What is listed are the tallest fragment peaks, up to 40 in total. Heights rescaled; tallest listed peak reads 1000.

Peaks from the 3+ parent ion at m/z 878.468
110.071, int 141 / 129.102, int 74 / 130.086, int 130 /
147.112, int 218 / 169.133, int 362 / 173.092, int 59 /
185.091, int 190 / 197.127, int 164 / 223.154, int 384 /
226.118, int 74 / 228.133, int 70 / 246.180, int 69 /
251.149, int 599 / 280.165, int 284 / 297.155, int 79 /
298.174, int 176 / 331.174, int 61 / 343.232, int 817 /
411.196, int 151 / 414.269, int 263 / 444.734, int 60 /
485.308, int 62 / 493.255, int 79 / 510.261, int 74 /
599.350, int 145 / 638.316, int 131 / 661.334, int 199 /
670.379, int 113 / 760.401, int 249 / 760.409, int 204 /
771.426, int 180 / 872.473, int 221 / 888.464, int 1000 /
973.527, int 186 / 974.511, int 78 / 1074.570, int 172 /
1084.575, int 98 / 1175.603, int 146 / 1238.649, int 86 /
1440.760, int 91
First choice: HLPQANVQPVTATTTTTTTANAAPVK [leaning, 70%]; alternatively HLPQANVQPVTTTTATTTTANAAPVK [doubtful, 30%]
More than one peptide fits the precursor and some of the fragments.
Peak annotations, assuming the first: Imm-H (110.071), y1-H2O (129.102), y1-NH3 (130.086), y1 (147.112), int PV-CO (169.133), int TA (173.092), int PV (197.127), a2 (223.154), int PQ (226.118), int VQ (228.133), y2 (246.180), b2 (251.149), int PVT-H2O (280.165), int PQA (297.155), int PVT (298.174), b6^2+ (331.174), y3 (343.232), int PQAN (411.196), y4 (414.269), b8^2+ (444.734), y5 (485.308), b9^2+ (493.255), int PQANV (510.261), y6 (599.350), b6 (661.334), y7 (670.379), b7 (760.409), y8 (771.426), y9 (872.473), b8 (888.464), y10 (973.527), y11 (1074.570), b10 (1084.575), y12 (1175.603), b12-H2O (1238.649), b14-H2O (1440.760)

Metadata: Enzyme: trypsin. What were the spectra measured on? Q Exactive. Where isotope peaks gave a fragment's charge, it was converted to its singly charged m/z.